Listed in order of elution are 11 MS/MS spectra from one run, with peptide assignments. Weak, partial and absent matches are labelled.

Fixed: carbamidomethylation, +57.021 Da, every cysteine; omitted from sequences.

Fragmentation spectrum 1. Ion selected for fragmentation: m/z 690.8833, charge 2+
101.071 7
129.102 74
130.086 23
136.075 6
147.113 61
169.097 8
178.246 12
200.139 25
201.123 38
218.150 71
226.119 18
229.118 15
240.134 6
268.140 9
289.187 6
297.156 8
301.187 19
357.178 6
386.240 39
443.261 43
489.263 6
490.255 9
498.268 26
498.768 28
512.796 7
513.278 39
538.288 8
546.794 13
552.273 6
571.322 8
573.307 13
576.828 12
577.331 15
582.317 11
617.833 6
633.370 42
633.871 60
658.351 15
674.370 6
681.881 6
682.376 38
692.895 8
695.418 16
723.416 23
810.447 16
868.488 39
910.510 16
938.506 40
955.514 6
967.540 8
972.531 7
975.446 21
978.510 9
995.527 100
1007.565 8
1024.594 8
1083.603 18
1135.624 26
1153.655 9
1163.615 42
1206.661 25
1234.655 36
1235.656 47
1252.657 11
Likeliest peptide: N(deam)IQRPLSQGPAAK
Posterior probability: 99%
Molecular formula: C59H101N19O19
Protein match: Phosphoenolpyruvate carboxykinase (ATP) (pckA, A0A2D3L7E1)
Species: Prevotella intermedia
Residues the ladder does not order: P5-L6
Annotation:
101.071 7 immonium Q
129.102 74 y1-H2O
130.086 23 y1-NH3
136.075 6 unassigned
147.113 61 y1
169.097 8 PA internal
178.246 12 unassigned
200.139 25 y2-H2O
201.123 38 a2
218.150 71 y2
226.119 18 GPA internal
229.118 15 b2
240.134 6 PAA internal
268.140 9 unassigned
289.187 6 y3
297.156 8 GPAA internal
301.187 19 unassigned
357.178 6 b3
386.240 39 y4
443.261 43 y5
489.263 6 b9-H2O^2+
490.255 9 unassigned
498.268 26 b9^2+
498.768 28 b9^2+ isotope
512.796 7 y10^2+
513.278 39 b4
538.288 8 unassigned
546.794 13 b10^2+
552.273 6 unassigned
571.322 8 y6
573.307 13 b11-H2O^2+
576.828 12 y11^2+
577.331 15 y11^2+ isotope
582.317 11 b11^2+
617.833 6 b12^2+
633.370 42 y12^2+
633.871 60 y12^2+ isotope
658.351 15 y7
674.370 6 unassigned
681.881 6 precursor-H2O^2+
682.376 38 precursor-NH3^2+
692.895 8 unassigned
695.418 16 a6
723.416 23 b6
810.447 16 b7
868.488 39 y9
910.510 16 a8
938.506 40 b8
955.514 6 unassigned
967.540 8 unassigned
972.531 7 unassigned
975.446 21 unassigned
978.510 9 unassigned
995.527 100 b9
1007.565 8 y10-NH3
1024.594 8 y10
1083.603 18 unassigned
1135.624 26 y11-NH3
1153.655 9 unassigned
1163.615 42 b11
1206.661 25 a12
1234.655 36 b12
1235.656 47 b12 isotope
1252.657 11 unassigned

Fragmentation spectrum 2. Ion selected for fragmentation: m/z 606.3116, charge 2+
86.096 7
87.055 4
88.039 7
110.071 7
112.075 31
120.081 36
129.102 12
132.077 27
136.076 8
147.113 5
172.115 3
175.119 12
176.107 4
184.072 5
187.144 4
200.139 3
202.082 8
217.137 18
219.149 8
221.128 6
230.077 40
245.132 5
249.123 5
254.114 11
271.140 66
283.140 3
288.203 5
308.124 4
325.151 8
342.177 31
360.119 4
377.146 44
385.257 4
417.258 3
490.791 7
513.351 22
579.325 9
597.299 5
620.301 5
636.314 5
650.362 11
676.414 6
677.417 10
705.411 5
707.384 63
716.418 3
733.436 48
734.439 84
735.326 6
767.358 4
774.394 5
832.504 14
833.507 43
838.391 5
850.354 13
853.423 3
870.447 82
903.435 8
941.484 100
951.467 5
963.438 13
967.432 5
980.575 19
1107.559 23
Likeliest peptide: NK(fo)AYGAYQLR
Posterior probability: 80%
Could also be: (fo)-NKAYGAYQLR 5%
The site of the modification is ambiguous.
Annotation under the best match:
86.096 7 immonium L/I
87.055 4 a1
88.039 7 unassigned
110.071 7 unassigned
112.075 31 unassigned
120.081 36 unassigned
129.102 12 unassigned
132.077 27 unassigned
136.076 8 immonium Y
147.113 5 unassigned
172.115 3 unassigned
175.119 12 y1
176.107 4 unassigned
184.072 5 unassigned
187.144 4 unassigned
200.139 3 unassigned
202.082 8 unassigned
217.137 18 unassigned
219.149 8 unassigned
221.128 6 unassigned
230.077 40 unassigned
245.132 5 unassigned
249.123 5 unassigned
254.114 11 b2-NH3
271.140 66 b2
283.140 3 unassigned
288.203 5 y2
308.124 4 unassigned
325.151 8 b3-NH3
342.177 31 b3
360.119 4 unassigned
377.146 44 unassigned
385.257 4 unassigned
417.258 3 unassigned
490.791 7 unassigned
513.351 22 unassigned
579.325 9 y4
597.299 5 unassigned
620.301 5 unassigned
636.314 5 unassigned
650.362 11 y5
676.414 6 unassigned
677.417 10 unassigned
705.411 5 unassigned
707.384 63 y6
716.418 3 unassigned
733.436 48 unassigned
734.439 84 unassigned
735.326 6 unassigned
767.358 4 unassigned
774.394 5 unassigned
832.504 14 unassigned
833.507 43 unassigned
838.391 5 unassigned
850.354 13 unassigned
853.423 3 y7-NH3
870.447 82 y7
903.435 8 unassigned
941.484 100 y8
951.467 5 unassigned
963.438 13 unassigned
967.432 5 unassigned
980.575 19 unassigned
1107.559 23 unassigned

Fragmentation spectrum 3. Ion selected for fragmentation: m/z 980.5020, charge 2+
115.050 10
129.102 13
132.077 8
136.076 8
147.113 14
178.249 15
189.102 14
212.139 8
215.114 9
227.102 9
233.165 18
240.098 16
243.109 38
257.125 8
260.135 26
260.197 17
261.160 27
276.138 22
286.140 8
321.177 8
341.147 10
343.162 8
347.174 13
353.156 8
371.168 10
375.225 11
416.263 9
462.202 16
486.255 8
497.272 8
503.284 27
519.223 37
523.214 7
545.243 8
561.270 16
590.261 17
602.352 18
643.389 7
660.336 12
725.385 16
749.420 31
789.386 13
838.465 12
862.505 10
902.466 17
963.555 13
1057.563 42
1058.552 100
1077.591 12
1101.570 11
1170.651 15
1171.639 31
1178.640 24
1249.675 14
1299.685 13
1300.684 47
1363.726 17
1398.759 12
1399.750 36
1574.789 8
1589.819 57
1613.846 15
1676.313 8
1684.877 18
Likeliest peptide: no reliable match

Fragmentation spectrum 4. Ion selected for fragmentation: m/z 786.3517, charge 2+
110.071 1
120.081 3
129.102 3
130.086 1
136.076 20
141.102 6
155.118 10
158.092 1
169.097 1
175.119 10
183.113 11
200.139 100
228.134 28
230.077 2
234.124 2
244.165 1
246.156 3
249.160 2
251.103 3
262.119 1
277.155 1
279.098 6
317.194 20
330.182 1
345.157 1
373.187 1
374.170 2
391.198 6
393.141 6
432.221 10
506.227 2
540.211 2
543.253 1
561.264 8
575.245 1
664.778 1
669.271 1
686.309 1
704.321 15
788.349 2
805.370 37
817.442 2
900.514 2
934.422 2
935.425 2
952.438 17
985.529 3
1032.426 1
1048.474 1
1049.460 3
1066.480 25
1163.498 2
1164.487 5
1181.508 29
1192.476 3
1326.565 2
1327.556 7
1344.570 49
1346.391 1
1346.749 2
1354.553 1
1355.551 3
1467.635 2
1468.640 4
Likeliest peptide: NIYDNFTE(me)EDAAR
Posterior probability: 90%
Molecular formula: C67H98N18O26
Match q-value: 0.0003
Residues the ladder does not order: N1-I2
Annotation:
110.071 1 unassigned
120.081 3 immonium F
129.102 3 unassigned
130.086 1 unassigned
136.076 20 immonium Y
141.102 6 unassigned
155.118 10 unassigned
158.092 1 y1-NH3
169.097 1 unassigned
175.119 10 y1
183.113 11 unassigned
200.139 100 a2
228.134 28 b2
230.077 2 DN internal
234.124 2 NF-CO internal
244.165 1 unassigned
246.156 3 y2
249.160 2 IY-CO internal
251.103 3 YD-CO internal
262.119 1 NF internal
277.155 1 IY internal
279.098 6 YD internal
317.194 20 y3
330.182 1 unassigned
345.157 1 unassigned
373.187 1 b3-H2O
374.170 2 b3-NH3
391.198 6 b3
393.141 6 YDN internal
432.221 10 y4
506.227 2 b4
540.211 2 YDNF internal
543.253 1 y5-H2O
561.264 8 y5
575.245 1 unassigned
664.778 1 unassigned
669.271 1 unassigned
686.309 1 y6-H2O
704.321 15 y6
788.349 2 y7-NH3
805.370 37 y7
817.442 2 unassigned
900.514 2 unassigned
934.422 2 y8-H2O
935.425 2 unassigned
952.438 17 y8
985.529 3 unassigned
1032.426 1 unassigned
1048.474 1 y9-H2O
1049.460 3 y9-NH3
1066.480 25 y9
1163.498 2 y10-H2O
1164.487 5 y10-NH3
1181.508 29 y10
1192.476 3 unassigned
1326.565 2 unassigned
1327.556 7 y11-NH3
1344.570 49 y11
1346.391 1 unassigned
1346.749 2 unassigned
1354.553 1 unassigned
1355.551 3 unassigned
1467.635 2 unassigned
1468.640 4 unassigned

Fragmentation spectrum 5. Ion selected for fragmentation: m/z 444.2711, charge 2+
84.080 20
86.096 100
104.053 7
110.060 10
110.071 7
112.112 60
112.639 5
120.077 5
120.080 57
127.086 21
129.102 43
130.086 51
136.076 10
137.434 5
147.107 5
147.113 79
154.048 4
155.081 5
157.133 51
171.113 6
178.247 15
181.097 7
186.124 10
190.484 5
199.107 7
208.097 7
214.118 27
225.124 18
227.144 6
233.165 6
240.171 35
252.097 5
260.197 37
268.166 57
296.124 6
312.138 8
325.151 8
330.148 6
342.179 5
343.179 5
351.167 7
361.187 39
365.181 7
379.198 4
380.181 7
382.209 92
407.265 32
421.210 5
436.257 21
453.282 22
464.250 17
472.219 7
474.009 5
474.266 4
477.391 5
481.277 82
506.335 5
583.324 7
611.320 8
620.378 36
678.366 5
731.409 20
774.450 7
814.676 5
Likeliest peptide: (+26)-IQNVFIK
Posterior probability: 90%
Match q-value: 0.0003
Residues the ladder does not order: I1-Q2
Annotation:
84.080 20 immonium K-NH3
86.096 100 immonium L/I
104.053 7 unassigned
110.060 10 unassigned
110.071 7 unassigned
112.112 60 a1
112.639 5 unassigned
120.077 5 unassigned
120.080 57 immonium F
127.086 21 unassigned
129.102 43 y1-H2O
130.086 51 y1-NH3
136.076 10 unassigned
137.434 5 unassigned
147.107 5 unassigned
147.113 79 y1
154.048 4 unassigned
155.081 5 unassigned
157.133 51 unassigned
171.113 6 unassigned
178.247 15 unassigned
181.097 7 unassigned
186.124 10 NV-CO internal
190.484 5 unassigned
199.107 7 unassigned
208.097 7 unassigned
214.118 27 NV internal
225.124 18 unassigned
227.144 6 unassigned
233.165 6 unassigned
240.171 35 a2
252.097 5 unassigned
260.197 37 y2
268.166 57 b2
296.124 6 unassigned
312.138 8 unassigned
325.151 8 unassigned
330.148 6 unassigned
342.179 5 QNV internal
343.179 5 unassigned
351.167 7 unassigned
361.187 39 NVF internal
365.181 7 b3-NH3
379.198 4 unassigned
380.181 7 unassigned
382.209 92 b3
407.265 32 y3
421.210 5 unassigned
436.257 21 unassigned
453.282 22 a4
464.250 17 b4-NH3
472.219 7 unassigned
474.009 5 unassigned
474.266 4 unassigned
477.391 5 unassigned
481.277 82 b4
506.335 5 y4
583.324 7 unassigned
611.320 8 b5-NH3
620.378 36 y5
678.366 5 unassigned
731.409 20 y6-NH3
774.450 7 unassigned
814.676 5 unassigned

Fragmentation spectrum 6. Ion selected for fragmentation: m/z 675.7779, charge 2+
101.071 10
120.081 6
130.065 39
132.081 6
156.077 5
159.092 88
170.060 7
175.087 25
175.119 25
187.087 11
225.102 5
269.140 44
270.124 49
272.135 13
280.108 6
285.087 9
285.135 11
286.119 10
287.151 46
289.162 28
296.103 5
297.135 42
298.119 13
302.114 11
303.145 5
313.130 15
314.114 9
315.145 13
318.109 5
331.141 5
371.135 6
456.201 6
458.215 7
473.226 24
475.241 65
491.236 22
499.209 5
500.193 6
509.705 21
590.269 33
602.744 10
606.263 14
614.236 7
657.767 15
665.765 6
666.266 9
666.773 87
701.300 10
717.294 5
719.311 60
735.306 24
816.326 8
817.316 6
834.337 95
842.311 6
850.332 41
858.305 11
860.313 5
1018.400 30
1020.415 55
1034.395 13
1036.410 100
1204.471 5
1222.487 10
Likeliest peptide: QWW(ox)DEDWNR
Posterior probability: 70%
Could also be: QW(ox)WDEDWNR 5%
The site of the modification is ambiguous.
Annotation under the best match:
101.071 10 a1
120.081 6 unassigned
130.065 39 unassigned
132.081 6 unassigned
156.077 5 unassigned
159.092 88 immonium W
170.060 7 unassigned
175.087 25 unassigned
175.119 25 y1
187.087 11 unassigned
225.102 5 unassigned
269.140 44 unassigned
270.124 49 unassigned
272.135 13 y2-NH3
280.108 6 unassigned
285.087 9 unassigned
285.135 11 unassigned
286.119 10 unassigned
287.151 46 a2
289.162 28 y2
296.103 5 unassigned
297.135 42 b2-H2O
298.119 13 b2-NH3
302.114 11 DW internal
303.145 5 unassigned
313.130 15 unassigned
314.114 9 unassigned
315.145 13 b2
318.109 5 W(ox)D internal
331.141 5 unassigned
371.135 6 unassigned
456.201 6 unassigned
458.215 7 y3-NH3
473.226 24 unassigned
475.241 65 y3
491.236 22 unassigned
499.209 5 b3-H2O
500.193 6 b3-NH3
509.705 21 y7-H2O^2+
590.269 33 y4
602.744 10 y8-H2O^2+
606.263 14 unassigned
614.236 7 b4-H2O
657.767 15 unassigned
665.765 6 unassigned
666.266 9 unassigned
666.773 87 precursor-H2O^2+
701.300 10 y5-H2O
717.294 5 unassigned
719.311 60 y5
735.306 24 unassigned
816.326 8 y6-H2O
817.316 6 y6-NH3
834.337 95 y6
842.311 6 unassigned
850.332 41 unassigned
858.305 11 b6-H2O
860.313 5 unassigned
1018.400 30 y7-H2O
1020.415 55 unassigned
1034.395 13 unassigned
1036.410 100 y7
1204.471 5 y8-H2O
1222.487 10 y8

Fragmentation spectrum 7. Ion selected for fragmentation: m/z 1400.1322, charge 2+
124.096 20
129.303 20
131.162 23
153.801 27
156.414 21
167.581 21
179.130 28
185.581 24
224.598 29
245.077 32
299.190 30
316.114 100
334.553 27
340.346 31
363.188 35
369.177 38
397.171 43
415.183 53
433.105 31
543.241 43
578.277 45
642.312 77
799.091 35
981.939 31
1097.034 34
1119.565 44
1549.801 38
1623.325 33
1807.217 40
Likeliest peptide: EDAVQVIGSFNAEDIYHDM(ox)ATNTDK
Posterior probability: 85%
Molecular formula: C118H179N31O46S
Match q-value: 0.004
Residues the ladder does not order: E1-D2, I7-A20, T21-N22, T23-K25
Annotation:
124.096 20 unassigned
129.303 20 unassigned
131.162 23 unassigned
153.801 27 unassigned
156.414 21 unassigned
167.581 21 unassigned
179.130 28 unassigned
185.581 24 unassigned
224.598 29 unassigned
245.077 32 b2
299.190 30 unassigned
316.114 100 b3
334.553 27 unassigned
340.346 31 unassigned
363.188 35 y3
369.177 38 unassigned
397.171 43 b4-H2O
415.183 53 b4
433.105 31 unassigned
543.241 43 b5
578.277 45 y5
642.312 77 b6
799.091 35 unassigned
981.939 31 unassigned
1097.034 34 unassigned
1119.565 44 unassigned
1549.801 38 unassigned
1623.325 33 unassigned
1807.217 40 unassigned

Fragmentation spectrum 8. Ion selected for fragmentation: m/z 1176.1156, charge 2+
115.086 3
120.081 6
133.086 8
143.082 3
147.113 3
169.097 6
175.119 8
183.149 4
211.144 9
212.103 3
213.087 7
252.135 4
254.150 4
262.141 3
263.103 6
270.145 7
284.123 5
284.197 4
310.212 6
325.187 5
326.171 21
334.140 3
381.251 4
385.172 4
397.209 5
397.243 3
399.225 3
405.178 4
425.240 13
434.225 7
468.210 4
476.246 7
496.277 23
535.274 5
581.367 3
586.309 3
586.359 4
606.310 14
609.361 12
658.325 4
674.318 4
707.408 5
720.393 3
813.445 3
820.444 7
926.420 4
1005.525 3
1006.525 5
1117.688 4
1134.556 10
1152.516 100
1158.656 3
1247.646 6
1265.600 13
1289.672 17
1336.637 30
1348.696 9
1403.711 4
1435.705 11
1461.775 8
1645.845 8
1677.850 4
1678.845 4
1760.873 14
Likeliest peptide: TVYVKN(deam)PIVALPETFSDVSDR
Posterior probability: 80%
Could also be: TVYVKNPIVALPETFSDVSDR via the M+1 peak 10%
The 1 Da shift has two readings: isotope or deamidation.
Annotation under the best match:
115.086 3 unassigned
120.081 6 immonium F
133.086 8 unassigned
143.082 3 unassigned
147.113 3 unassigned
169.097 6 unassigned
175.119 8 y1
183.149 4 unassigned
211.144 9 unassigned
212.103 3 unassigned
213.087 7 unassigned
252.135 4 unassigned
254.150 4 unassigned
262.141 3 unassigned
263.103 6 unassigned
270.145 7 unassigned
284.123 5 unassigned
284.197 4 IVA internal
310.212 6 PIV internal
325.187 5 unassigned
326.171 21 N(deam)PI internal
334.140 3 unassigned
381.251 4 PIVA internal
385.172 4 unassigned
397.209 5 unassigned
397.243 3 unassigned
399.225 3 unassigned
405.178 4 unassigned
425.240 13 N(deam)PIV internal
434.225 7 unassigned
468.210 4 unassigned
476.246 7 y4
496.277 23 unassigned
535.274 5 unassigned
581.367 3 unassigned
586.309 3 unassigned
586.359 4 unassigned
606.310 14 unassigned
609.361 12 unassigned
658.325 4 unassigned
674.318 4 unassigned
707.408 5 unassigned
720.393 3 unassigned
813.445 3 unassigned
820.444 7 unassigned
926.420 4 y8
1005.525 3 unassigned
1006.525 5 unassigned
1117.688 4 unassigned
1134.556 10 unassigned
1152.516 100 y10
1158.656 3 unassigned
1247.646 6 unassigned
1265.600 13 y11
1289.672 17 unassigned
1336.637 30 y12
1348.696 9 unassigned
1403.711 4 unassigned
1435.705 11 y13
1461.775 8 unassigned
1645.845 8 y15
1677.850 4 unassigned
1678.845 4 unassigned
1760.873 14 y16

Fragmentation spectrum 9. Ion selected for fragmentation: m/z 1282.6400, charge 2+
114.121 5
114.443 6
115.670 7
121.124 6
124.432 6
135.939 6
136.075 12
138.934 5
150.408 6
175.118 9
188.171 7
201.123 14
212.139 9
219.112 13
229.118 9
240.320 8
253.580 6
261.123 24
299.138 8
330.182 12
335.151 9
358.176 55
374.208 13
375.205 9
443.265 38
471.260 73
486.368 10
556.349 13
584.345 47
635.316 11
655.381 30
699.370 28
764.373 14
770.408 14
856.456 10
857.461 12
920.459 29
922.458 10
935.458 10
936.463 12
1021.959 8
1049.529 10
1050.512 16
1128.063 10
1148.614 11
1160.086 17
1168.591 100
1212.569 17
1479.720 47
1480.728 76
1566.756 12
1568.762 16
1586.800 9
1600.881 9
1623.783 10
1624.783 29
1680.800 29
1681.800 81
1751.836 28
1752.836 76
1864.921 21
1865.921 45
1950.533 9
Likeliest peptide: no peptide assigned

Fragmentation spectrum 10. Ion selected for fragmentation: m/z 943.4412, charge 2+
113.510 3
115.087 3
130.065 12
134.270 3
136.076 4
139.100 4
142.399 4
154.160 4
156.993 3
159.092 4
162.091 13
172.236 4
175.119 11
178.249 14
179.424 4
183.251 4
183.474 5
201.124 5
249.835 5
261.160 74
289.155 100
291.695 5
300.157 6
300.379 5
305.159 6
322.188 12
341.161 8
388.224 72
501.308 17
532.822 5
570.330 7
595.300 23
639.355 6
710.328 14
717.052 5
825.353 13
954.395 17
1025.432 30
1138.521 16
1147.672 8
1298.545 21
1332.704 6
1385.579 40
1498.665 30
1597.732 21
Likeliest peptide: (+26)-VYVLSCIAEDDSWFR
Posterior probability: 85%
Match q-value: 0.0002
Protein match: Lipocalin-like domain-containing protein (CLI71_06360, A0A2A6EFJ4)
Species: Prevotella intermedia
Residues the ladder does not order: V1-Y2, S12-W13
Annotation:
113.510 3 unassigned
115.087 3 unassigned
130.065 12 unassigned
134.270 3 unassigned
136.076 4 immonium Y
139.100 4 unassigned
142.399 4 unassigned
154.160 4 unassigned
156.993 3 unassigned
159.092 4 immonium W
162.091 13 unassigned
172.236 4 unassigned
175.119 11 y1
178.249 14 unassigned
179.424 4 unassigned
183.251 4 unassigned
183.474 5 unassigned
201.124 5 LS internal
249.835 5 unassigned
261.160 74 a2
289.155 100 b2
291.695 5 unassigned
300.157 6 unassigned
300.379 5 unassigned
305.159 6 y2-NH3
322.188 12 y2
341.161 8 unassigned
388.224 72 b3
501.308 17 b4
532.822 5 unassigned
570.330 7 b5-H2O
595.300 23 y4
639.355 6 unassigned
710.328 14 y5
717.052 5 unassigned
825.353 13 y6
954.395 17 y7
1025.432 30 y8
1138.521 16 y9
1147.672 8 unassigned
1298.545 21 y10
1332.704 6 unassigned
1385.579 40 y11
1498.665 30 y12
1597.732 21 y13

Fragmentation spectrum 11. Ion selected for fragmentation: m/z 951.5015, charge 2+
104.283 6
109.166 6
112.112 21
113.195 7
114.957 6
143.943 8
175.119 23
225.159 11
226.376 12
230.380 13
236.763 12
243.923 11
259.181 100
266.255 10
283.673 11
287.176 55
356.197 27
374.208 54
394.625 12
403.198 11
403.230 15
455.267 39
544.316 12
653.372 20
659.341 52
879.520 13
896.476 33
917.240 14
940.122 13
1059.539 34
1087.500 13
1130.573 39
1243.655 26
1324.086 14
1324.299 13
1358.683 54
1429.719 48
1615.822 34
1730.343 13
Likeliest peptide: (+26)-FLSVADLAYGWHILDR
Posterior probability: 85%
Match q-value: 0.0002
Residues the ladder does not order: F1-L2, G10-W11, H12-I13, L14-D15
Annotation:
104.283 6 unassigned
109.166 6 unassigned
112.112 21 unassigned
113.195 7 unassigned
114.957 6 unassigned
143.943 8 unassigned
175.119 23 y1
225.159 11 unassigned
226.376 12 unassigned
230.380 13 unassigned
236.763 12 unassigned
243.923 11 unassigned
259.181 100 a2
266.255 10 unassigned
283.673 11 unassigned
287.176 55 b2
356.197 27 b3-H2O
374.208 54 b3
394.625 12 unassigned
403.198 11 unassigned
403.230 15 y3
455.267 39 b4-H2O
544.316 12 b5
653.372 20 y5
659.341 52 b6
879.520 13 unassigned
896.476 33 y7
917.240 14 unassigned
940.122 13 unassigned
1059.539 34 y8
1087.500 13 unassigned
1130.573 39 y9
1243.655 26 y10
1324.086 14 unassigned
1324.299 13 unassigned
1358.683 54 y11
1429.719 48 y12
1615.822 34 y14
1730.343 13 unassigned

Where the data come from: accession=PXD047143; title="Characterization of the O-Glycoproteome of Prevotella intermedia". Origin (species): Prevotella intermedia ATCC 25611 = DSM 20706. The sample: strain: ATCC 25611. Enzyme used for proteolysis: trypsin. Tandem mass spectra were obtained on Orbitrap Fusion Lumos.